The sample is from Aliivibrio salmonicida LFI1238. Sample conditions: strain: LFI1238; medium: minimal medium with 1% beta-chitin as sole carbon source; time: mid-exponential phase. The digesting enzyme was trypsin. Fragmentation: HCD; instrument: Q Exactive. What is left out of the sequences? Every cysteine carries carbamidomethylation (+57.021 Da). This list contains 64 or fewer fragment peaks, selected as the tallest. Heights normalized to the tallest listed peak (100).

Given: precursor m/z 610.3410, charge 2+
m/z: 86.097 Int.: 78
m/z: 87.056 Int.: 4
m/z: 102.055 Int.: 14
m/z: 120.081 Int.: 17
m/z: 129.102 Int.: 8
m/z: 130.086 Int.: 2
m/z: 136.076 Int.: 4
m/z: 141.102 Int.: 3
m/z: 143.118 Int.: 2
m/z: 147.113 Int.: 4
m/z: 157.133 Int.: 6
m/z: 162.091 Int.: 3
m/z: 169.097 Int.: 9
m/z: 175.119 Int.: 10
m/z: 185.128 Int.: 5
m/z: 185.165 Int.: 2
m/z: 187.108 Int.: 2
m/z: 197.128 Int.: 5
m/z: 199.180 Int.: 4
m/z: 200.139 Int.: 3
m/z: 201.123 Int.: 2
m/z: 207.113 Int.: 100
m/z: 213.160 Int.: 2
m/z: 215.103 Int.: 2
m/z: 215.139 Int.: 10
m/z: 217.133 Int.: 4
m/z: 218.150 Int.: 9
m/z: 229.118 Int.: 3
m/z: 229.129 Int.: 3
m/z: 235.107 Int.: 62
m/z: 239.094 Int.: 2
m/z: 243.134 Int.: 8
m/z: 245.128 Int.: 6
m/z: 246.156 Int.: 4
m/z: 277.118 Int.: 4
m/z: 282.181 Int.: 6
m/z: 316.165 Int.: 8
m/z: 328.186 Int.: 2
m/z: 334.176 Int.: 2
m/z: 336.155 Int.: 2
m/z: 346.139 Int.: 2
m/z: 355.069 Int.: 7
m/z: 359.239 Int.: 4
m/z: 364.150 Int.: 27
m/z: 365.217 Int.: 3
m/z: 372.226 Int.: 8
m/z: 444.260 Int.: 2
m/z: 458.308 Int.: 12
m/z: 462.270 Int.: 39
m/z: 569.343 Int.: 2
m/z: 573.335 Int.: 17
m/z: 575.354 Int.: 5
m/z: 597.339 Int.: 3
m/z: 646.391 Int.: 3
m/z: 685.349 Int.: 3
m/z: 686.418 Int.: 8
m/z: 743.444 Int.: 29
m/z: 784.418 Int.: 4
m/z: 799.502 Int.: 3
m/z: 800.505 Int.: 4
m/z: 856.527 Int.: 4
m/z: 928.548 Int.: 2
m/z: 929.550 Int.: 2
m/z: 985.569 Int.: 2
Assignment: SFELPALPFAK
P(correct): 99%
Competing matches: n/a
Modifications: none; Precursor error: +2.1 ppm; Share of listed intensity explained: 78%; Bond coverage: 9 of 10; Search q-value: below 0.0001; Source protein: Superoxide dismutase (sodB, B6ENP9); Organism: Aliivibrio salmonicida
Annotated peaks:
- 207.113: a(2)
- 86.097: imm. L/I
- 235.107: b(2)
- 462.270: y(4)
- 743.444: y(7)
- 364.150: b(3)
- 120.081: imm. F
- 102.055: imm. E
- 215.139: int EL-CO
- 218.150: y(2)
- 169.097: int PA
- 129.102: y(1)-H2O
- 372.226: y(7)^2+
- 243.134: int EL
- 316.165: int PFA
- 282.181: int LPA
- 245.128: int PF
- 575.354: y(5)
- 147.113: y(1)
- 277.118: int FE
- 856.527: y(8)
- 217.133: int PF-CO
- 597.339: int PALPFA
- 365.217: y(3)
- 141.102: int PA-CO
- 646.391: y(6)
- 200.139: y(2)-H2O
- 130.086: y(1)-NH3
- 985.569: y(9)
- 201.123: y(2)-NH3
- 346.139: b(3)-H2O
- 444.260: y(4)-H2O
- 336.155: a(3)
Probably co-isolated: LADKQEVLELIDVIAR/3 at m/z 609.02, with y(1) 175.119, b(2) 185.128, y(2) 246.156, y(3) 359.239, y(4) 458.308, y(5) 573.335, b(6) 685.349, y(6) 686.418, b(7) 784.418, y(7) 799.502, y(8) 928.548